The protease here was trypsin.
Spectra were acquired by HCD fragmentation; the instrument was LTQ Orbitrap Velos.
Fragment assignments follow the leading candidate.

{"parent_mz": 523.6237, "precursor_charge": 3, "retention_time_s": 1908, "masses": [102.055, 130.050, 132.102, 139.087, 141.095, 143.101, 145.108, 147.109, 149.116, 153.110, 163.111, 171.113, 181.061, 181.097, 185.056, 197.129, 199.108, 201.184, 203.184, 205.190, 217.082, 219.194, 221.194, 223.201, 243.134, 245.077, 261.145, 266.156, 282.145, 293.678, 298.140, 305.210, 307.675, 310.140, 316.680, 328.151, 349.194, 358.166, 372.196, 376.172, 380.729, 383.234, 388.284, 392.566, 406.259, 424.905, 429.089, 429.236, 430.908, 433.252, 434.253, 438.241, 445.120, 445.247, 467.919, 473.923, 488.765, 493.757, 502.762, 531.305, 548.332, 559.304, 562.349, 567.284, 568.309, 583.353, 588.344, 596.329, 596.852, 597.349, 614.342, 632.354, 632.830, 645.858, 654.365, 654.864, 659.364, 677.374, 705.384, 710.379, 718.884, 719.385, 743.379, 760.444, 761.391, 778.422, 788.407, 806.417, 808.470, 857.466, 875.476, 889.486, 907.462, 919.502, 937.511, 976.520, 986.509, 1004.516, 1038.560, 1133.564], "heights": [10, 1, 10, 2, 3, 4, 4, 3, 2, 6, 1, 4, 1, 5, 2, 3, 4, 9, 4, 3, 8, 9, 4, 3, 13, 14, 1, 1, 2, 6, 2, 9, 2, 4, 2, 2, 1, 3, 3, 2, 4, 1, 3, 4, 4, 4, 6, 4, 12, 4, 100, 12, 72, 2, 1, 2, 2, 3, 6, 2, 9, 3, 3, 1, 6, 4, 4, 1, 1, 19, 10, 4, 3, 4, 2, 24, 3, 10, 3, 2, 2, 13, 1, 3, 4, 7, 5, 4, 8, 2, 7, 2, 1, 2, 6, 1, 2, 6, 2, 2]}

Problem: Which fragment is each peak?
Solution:
434.253  b1
654.864  b6++
597.349  b5++
719.385  b7++
243.134  y2-H2O
677.374  internal EK[iTRAQ8plex]D
102.055  imm(E)
614.342  b3-H2O
132.102  y1
305.210  cleaved tag
808.470  y4
875.476  internal PTEK[iTRAQ8plex]D
778.422  internal TEK[iTRAQ8plex]D
1004.516  internal PTEK[iTRAQ8plex]DE
937.511  y5
568.309  y7++
406.259  a1
632.354  b3
310.140  internal PTE-H2O
588.344  b5-H2O++
645.858  b6-H2O++
806.417  internal EK[iTRAQ8plex]DE
761.391  b4
760.444  internal PTEK[iTRAQ8plex]
559.304  y7-H2O++
659.364  internal EK[iTRAQ8plex]D-H2O
358.166  y3-H2O
919.502  y5-H2O
1038.560  y6
531.305  b2
328.151  internal PTE
710.379  b7-H2O++
376.172  y3
743.379  b4-H2O
261.145  y2

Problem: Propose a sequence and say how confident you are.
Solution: {"[iTRAQ8plex]-EPTEK[iTRAQ8plex]DEL": "99%"}

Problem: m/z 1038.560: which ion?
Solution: The m/z 1038.560 peak is y6, meaning the last 6 residues (TEKDEL), charge 1+.

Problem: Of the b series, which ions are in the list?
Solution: b1, b2, b3, b4, b5, b6 and b7.

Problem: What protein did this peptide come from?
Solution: Endoplasmin (Hsp90b1, Q66HD0, Rattus norvegicus), residues 797 to 804.